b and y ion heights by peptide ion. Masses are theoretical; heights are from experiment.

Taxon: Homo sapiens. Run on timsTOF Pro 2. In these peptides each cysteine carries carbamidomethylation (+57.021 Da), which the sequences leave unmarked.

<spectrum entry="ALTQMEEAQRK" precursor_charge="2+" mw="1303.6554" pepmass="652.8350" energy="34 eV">
<Mz>502.3096 545.2752 631.3522 760.3948 891.4353 1019.4938 1120.5415</Mz>
<height>81 82 100 90 86 23 89</height>
<assignment>"y(4)" "b(5)" "y(5)" "y(6)" "y(7)" "y(8)" "y(9)"</assignment>
</spectrum>

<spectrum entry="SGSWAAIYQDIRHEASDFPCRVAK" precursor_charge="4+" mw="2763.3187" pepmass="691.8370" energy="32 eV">
<Mz>439.2393 489.2092 560.2463 633.3501 730.4028 836.3937 877.4713 900.9442 964.9734 1046.5051 1103.0471 1138.5657 1174.0842</Mz>
<height>79 71 62 79 59 40 62 58 17 70 100 44 56</height>
<assignment>"y(7)^2+" "b(5)" "b(6)" "y(5)" "y(6)" "b(8)" "y(7)" "y(15)^2+" "y(16)^2+" "y(17)^2+" "y(18)^2+" "y(19)^2+" "y(20)^2+"</assignment>
</spectrum>

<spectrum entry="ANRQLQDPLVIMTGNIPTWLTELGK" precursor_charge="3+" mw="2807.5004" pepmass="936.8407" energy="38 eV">
<Mz>317.2183 462.2383 470.2470 518.7803 522.7899 547.3086 568.3146 624.8566 636.3533 660.3926 664.8641 690.3768 711.3896 715.3879 740.9007 769.4114 780.9081 826.4166 826.4329 837.4502 846.4720 882.9749 886.9844 931.5013 947.5197 1036.5535 1044.5724 1049.5663 1075.0648 1113.5956 1131.6068 1135.6218 1157.6565 1182.1306 1246.6520 1248.7059 1271.6995 1328.7208 1331.7047 1379.7463 1429.7686 1537.8156 1560.8091 1673.8931</Mz>
<height>28 46 37 76 12 20 72 65 39 30 50 47 22 71 89 42 49 37 65 38 17 57 32 92 49 38 100 31 36 41 39 27 27 19 18 27 47 28 34 26 27 17 30 29</height>
<assignment>"y(3)" "b(8)^2+" "b(4)" "b(9)^2+" "y(9)^2+" "y(5)" "b(10)^2+" "b(11)^2+" "y(11)^2+" "y(6)" "y(12)^2+" "b(12)^2+" "b(6)" "y(13)^2+" "b(13)^2+" "b(14)^2+" "y(14)^2+" "b(7)" "b(15)^2+" "y(15)^2+" "y(7)" "b(16)^2+" "y(16)^2+" "b(17)^2+" "y(8)" "b(9)" "y(9)" "y(19)^2+" "b(19)^2+" "y(20)^2+" "b(20)^2+" "b(10)" "y(10)" "b(21)^2+" "b(22)^2+" "b(11)" "y(11)" "y(12)" "b(24)^2+" "b(12)" "y(13)" "b(14)" "y(14)" "y(15)"</assignment>
</spectrum>

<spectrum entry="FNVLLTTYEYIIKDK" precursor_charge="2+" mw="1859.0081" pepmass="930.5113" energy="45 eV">
<Mz>262.1186 262.1397 361.1870 390.2347 474.2711 503.3188 587.3552 616.4028 688.4028 779.4662 789.4505 908.5088 1071.5721 1172.6198 1244.6198 1273.6675 1357.7039 1386.7515 1499.8356 1598.8828 1598.9039</Mz>
<height>74 20 78 45 61 100 26 45 51 33 51 30 40 47 37 13 31 26 7 29 25</height>
<assignment>"b(2)" "y(2)" "b(3)" "y(3)" "b(4)" "y(4)" "b(5)" "y(5)" "b(6)" "y(6)" "b(7)" "y(7)" "y(8)" "y(9)" "b(10)" "y(10)" "b(11)" "y(11)" "y(12)" "b(13)" "y(13)"</assignment>
</spectrum>